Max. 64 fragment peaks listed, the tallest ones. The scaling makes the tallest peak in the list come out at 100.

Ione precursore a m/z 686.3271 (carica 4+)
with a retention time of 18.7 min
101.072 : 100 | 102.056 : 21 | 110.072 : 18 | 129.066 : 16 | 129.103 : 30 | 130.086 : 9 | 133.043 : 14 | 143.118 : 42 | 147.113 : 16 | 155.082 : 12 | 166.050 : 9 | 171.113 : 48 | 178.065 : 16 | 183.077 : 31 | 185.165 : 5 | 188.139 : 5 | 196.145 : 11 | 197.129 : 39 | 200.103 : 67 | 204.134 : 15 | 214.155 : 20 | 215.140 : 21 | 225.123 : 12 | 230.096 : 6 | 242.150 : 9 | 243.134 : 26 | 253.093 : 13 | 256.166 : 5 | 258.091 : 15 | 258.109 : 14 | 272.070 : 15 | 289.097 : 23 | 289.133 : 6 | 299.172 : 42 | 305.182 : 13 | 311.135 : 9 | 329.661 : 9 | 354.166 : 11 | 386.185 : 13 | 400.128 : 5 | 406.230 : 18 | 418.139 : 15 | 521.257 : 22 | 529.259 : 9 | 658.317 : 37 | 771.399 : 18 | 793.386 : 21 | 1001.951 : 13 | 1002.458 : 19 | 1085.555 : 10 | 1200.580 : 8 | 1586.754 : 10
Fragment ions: y1+ at 147.11, y2+ at 204.13, y3+ at 305.18, y4+ at 406.23, y5+ at 521.26, y6+ at 658.32, y6++ at 329.66, y7+ at 771.40, y10+ at 1085.56, y11+ at 1200.58, y14++ at 793.39, y14+++ at 529.26, y17++ at 1001.95, b2+ at 171.11, b3+ at 299.17, y1-H2O+ at 129.10, y1-NH3+ at 130.09, a2+ at 143.12, internal-PC[Carbamidomethyl]K at 386.19, internal-C[Carbamidomethyl]QE-H2O at 400.13, internal-C[Carbamidomethyl]QE at 418.14, Q immonium at 101.07, E immonium at 102.06, H immonium at 110.07, C(cam) immonium at 133.04, y17++ isotope at 1002.46
What it could be:
1. VAQLEAQC[Carbamidomethyl]QEPC[Carbamidomethyl]KDSVQIHDTTGK [secure]
Mass error: +1.6 ppm
Share of listed intensity explained: 58%
Bonds covered: 13 of 23
Protein match: Fibrinogen gamma chain (Fgg, Q8VCM7)
Taxon: Mus musculus

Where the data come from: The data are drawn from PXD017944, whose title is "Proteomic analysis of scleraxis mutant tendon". The sample was taken from Mus musculus. Experimental condition: material: plantaris tendon; genotype: scleraxis mutant; treatment: mechanical overload; time: 7 days overload; extract: 4 M guanidine-HCl soluble fraction. The protein sample was treated with trypsin for digestion. Spectrometer: Q Exactive.